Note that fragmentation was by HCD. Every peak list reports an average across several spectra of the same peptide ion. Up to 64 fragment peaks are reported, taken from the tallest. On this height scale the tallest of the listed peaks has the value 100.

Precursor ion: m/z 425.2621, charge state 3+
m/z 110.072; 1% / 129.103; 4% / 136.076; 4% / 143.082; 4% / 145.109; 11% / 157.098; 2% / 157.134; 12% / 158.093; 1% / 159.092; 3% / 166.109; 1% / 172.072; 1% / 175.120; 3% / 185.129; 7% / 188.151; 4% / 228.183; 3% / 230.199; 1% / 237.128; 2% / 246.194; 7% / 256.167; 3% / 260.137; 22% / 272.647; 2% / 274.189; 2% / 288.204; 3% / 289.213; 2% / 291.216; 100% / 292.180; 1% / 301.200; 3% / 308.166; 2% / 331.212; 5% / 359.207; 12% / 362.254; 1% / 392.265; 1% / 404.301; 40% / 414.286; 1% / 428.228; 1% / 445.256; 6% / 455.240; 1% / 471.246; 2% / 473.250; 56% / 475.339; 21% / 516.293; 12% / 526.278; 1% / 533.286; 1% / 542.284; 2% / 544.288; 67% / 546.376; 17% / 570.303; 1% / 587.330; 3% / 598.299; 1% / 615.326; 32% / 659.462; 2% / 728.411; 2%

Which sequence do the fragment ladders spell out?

The uncharged mass of the precursor at m/z 425.2621 (3+) is 1272.764 Da.

Starting from water plus a proton (19.018), the y series reads from the C-terminus:
y1 291.216: +272.198 = K(+144.10)
y2 404.301: +113.085 = L/I
y3 475.339: +71.038 = A
y4 546.376: +71.037 = A
y5 659.462: +113.086 = L/I
From the last y ion up to MH+: 614.31 = a gap (residues unknown)

b ladder, starting at 1.007 for a proton, read from the N-terminus:
b1 260.137: +259.130 = D with the terminal +144.10
b2 359.207: +99.070 = V
b3 473.250: +114.043 = N
b4 544.288: +71.038 = A
b5 615.326: +71.038 = A
b6 728.411: +113.085 = L/I

Matched peptide: (itraq4)-DVNAAIAAIK(itraq4). Calculated mass: 1272.765 Da. The mass differences alone cannot distinguish L from I.

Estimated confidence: 0.99
Marked peaks:
143.082	int AA
145.109	tag ion
157.134	int AI-CO
185.129	int AI
256.167	int AAI
260.137	b_1
274.189	y_1-NH3
291.216	y_1
331.212	a_2
359.207	b_2
404.301	y_2
445.256	a_3
455.240	b_3-H2O
473.250	b_3
475.339	y_3
516.293	a_4
526.278	b_4-H2O
544.288	b_4
546.376	y_4
587.330	a_5
598.299	b_5-NH3
615.326	b_5
659.462	y_5
728.411	b_6